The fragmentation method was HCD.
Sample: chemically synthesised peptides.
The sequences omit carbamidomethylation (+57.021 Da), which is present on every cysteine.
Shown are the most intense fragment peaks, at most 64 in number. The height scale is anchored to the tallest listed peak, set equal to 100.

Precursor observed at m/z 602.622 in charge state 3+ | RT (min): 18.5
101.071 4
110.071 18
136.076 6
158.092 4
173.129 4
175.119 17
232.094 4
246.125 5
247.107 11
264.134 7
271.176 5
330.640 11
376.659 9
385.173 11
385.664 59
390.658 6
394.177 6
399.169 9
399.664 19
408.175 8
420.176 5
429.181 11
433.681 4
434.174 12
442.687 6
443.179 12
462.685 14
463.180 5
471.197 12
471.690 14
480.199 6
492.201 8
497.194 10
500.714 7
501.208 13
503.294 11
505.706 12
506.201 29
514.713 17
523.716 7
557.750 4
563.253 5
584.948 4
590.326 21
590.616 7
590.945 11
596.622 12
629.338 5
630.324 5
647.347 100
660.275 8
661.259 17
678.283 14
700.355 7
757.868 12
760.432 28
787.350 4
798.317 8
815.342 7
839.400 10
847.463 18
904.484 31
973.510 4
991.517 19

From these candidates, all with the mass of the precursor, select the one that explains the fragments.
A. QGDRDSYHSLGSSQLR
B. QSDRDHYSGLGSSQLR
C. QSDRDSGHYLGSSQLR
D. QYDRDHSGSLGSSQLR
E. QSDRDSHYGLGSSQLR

D fits best.

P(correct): 99%
Annotated peaks: a1 at 101.071, Imm-H at 110.071, Imm-Y at 136.076, y1-NH3 at 158.092, y1 at 175.119, SGS internal at 232.094, a2 at 264.134, y2-NH3 at 271.176, b5-H2O^2+ at 330.640, b6-H2O^2+ at 399.169, b6-NH3^2+ at 399.664, b6^2+ at 408.175, b7-H2O^2+ at 442.687, b7-NH3^2+ at 443.179, b8-H2O^2+ at 471.197, b8-NH3^2+ at 471.690, b8^2+ at 480.199, y4 at 503.294, b9-H2O^2+ at 514.713, b9^2+ at 523.716, b4 at 563.253, y5 at 590.326, parent-H2O^3+ at 596.622, y6-H2O at 629.338, y6-NH3 at 630.324, y6 at 647.347, b5-H2O at 660.275, b5-NH3 at 661.259, b5 at 678.283, y13^2+ at 700.355, y14^2+ at 757.868, y7 at 760.432, a6 at 787.350, b6-NH3 at 798.317, b6 at 815.342, y15^2+ at 839.400, y8 at 847.463, y9 at 904.484, y10-H2O at 973.510, y10 at 991.517